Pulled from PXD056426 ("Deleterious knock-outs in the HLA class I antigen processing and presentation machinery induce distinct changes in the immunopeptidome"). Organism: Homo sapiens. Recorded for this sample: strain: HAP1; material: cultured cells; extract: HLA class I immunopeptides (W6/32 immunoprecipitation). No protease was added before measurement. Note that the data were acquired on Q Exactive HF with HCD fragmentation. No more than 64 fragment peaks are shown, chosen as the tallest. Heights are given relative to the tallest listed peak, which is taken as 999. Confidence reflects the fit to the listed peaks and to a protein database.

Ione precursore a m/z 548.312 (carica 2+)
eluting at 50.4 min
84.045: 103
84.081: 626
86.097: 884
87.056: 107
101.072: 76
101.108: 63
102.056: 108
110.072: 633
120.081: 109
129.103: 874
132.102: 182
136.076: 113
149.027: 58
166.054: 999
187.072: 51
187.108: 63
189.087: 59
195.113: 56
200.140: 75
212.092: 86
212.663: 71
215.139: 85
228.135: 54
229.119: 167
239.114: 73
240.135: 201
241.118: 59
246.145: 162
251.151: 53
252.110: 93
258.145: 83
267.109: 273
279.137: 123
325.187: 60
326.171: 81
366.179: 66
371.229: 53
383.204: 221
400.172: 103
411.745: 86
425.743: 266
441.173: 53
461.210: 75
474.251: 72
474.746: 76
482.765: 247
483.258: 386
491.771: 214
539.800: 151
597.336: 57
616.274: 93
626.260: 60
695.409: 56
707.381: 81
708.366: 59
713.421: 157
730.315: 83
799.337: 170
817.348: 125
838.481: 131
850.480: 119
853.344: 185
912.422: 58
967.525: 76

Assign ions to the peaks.
84.045 -> imm. E-H2O, 84.081 -> imm. K-NH3, 86.097 -> imm. L/I, 87.056 -> imm. N, 101.072 -> imm. Q, 101.108 -> a1+, 102.056 -> imm. E, 110.072 -> imm. H, 132.102 -> y1+, 215.139 -> internal-TL, 228.135 -> y2-H2O+, 229.119 -> y2-NH3+, 240.135 -> b2-H2O+, 241.118 -> b2-NH3+, 246.145 -> y2+, 251.151 -> internal-LH, 252.110 -> internal-HN, 258.145 -> b2+, 366.179 -> y3-NH3+, 371.229 -> b3+, 383.204 -> y3+, 425.743 -> b7++, 474.251 -> b8-NH3++, 482.765 -> b8++, 539.800 -> prec-NH3++, 597.336 -> y5+, 695.409 -> b6-H2O+, 707.381 -> y6-H2O+, 708.366 -> y6-NH3+, 713.421 -> b6+, 838.481 -> y7+, 850.480 -> b7+, 967.525 -> y8+

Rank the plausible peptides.
KELQTLHNL
How sure: firm

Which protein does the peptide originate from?
Kinesin-1 heavy chain (KIF5B, P33176), residues 791 to 799.

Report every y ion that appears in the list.
y1, y2, y3, y5, y7 and y8.

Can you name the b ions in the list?
b2, b3, b6, b7 and b8.

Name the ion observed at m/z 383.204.
Assignment for m/z 383.204: y3+, i.e. the last 3 residues (HNL), charge 1+.